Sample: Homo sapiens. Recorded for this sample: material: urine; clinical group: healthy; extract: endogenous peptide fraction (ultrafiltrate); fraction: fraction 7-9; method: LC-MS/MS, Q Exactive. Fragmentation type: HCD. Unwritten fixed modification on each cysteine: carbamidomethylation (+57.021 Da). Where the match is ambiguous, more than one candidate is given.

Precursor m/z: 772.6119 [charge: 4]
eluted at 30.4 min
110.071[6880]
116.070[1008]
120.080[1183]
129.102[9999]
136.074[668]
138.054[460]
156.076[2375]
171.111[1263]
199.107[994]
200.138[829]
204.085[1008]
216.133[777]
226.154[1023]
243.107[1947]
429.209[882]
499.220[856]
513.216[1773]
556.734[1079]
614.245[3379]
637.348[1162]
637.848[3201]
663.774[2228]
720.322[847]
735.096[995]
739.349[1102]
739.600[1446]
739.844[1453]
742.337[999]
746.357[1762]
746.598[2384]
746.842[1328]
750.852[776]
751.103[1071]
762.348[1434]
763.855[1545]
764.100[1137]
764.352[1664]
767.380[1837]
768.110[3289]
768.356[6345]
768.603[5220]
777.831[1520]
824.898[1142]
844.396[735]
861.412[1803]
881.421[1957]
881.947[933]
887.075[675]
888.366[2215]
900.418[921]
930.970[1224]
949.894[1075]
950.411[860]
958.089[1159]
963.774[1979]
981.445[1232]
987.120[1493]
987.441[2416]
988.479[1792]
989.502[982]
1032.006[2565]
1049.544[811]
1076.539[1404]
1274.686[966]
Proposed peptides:
  KANDESNEHSDVIDSQELSKVSREFHS [almost certain, 99%]
Molecular formula: C127H199N39O51 | Calculated mass: 3086.4177 Da | Precursor error: +0.3 ppm | Intensity explained: 53% | Cleavages seen: 16 of 26 | Protein: Osteopontin (SPP1, P10451) | Protein positions: 249-275 | Residues the ladder does not order: N3-D4, E5-E8, S15-E17, S22-F25, H26-S27
Identified fragments: 110.071 -> Imm-H | 120.080 -> Imm-F | 200.138 -> b2 | 216.133 -> int SK | 243.107 -> y2 | 429.209 -> b4 | 513.216 -> b9 2+ | 556.734 -> b10 2+ | 614.245 -> b11 2+ | 663.774 -> b12 2+ | 720.322 -> b13 2+ | 762.348 -> y6 | 767.380 -> y13 2+ | 768.110 -> parent-H2O 4+ | 768.356 -> parent-NH3 4+ | 768.603 -> parent-NH3 4+ 13C | 777.831 -> b14 2+ | 824.898 -> y14 2+ | 844.396 -> y7-NH3 | 861.412 -> y7 | 881.421 -> y15 2+ | 887.075 -> y23 3+ | 888.366 -> b8 | 930.970 -> y16 2+ | 949.894 -> b17 2+ | 987.120 -> y26 3+ | 988.479 -> y17 2+ | 989.502 -> y8 | 1032.006 -> y18 2+ | 1076.539 -> y9